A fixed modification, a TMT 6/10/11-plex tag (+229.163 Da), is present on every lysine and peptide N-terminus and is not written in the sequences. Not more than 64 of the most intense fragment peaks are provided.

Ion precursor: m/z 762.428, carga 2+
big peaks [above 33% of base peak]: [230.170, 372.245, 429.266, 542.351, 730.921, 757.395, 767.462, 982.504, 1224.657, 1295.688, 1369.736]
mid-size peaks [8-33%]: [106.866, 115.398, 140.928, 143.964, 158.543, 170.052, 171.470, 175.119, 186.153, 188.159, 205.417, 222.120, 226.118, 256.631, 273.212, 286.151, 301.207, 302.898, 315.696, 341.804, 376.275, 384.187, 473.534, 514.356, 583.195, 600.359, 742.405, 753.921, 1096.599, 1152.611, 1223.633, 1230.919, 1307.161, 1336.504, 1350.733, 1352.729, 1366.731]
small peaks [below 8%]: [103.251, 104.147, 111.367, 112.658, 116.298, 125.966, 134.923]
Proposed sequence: AAGLPQPAGSAAAGR (90%)
Theoretical neutral mass: 1522.8419 Da | Cleavages seen: 6 of 14 | Neutral mass: 1522.841 Da | Order not fixed by the main ion series: P5-Q6, P7-G14
Fragment annotation:
  175.119 y1
  757.395 y9
  982.504 y11
  1152.611 y13
  301.207 b1
  372.245 b2
  429.266 b3
  542.351 b4
  767.462 b6
  286.151 y3-NH3
  273.212 a1
  514.356 a4
  753.921 precursor-NH3 2+
  226.118 int. PAG
  384.187 int. PAGSA
  230.170 cleaved tag

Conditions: The sample material stems from Canis lupus familiaris. Sample conditions: strain: MDCK-II. Protein cleavage by trypsin. Mass spectrometer: Orbitrap Fusion Lumos.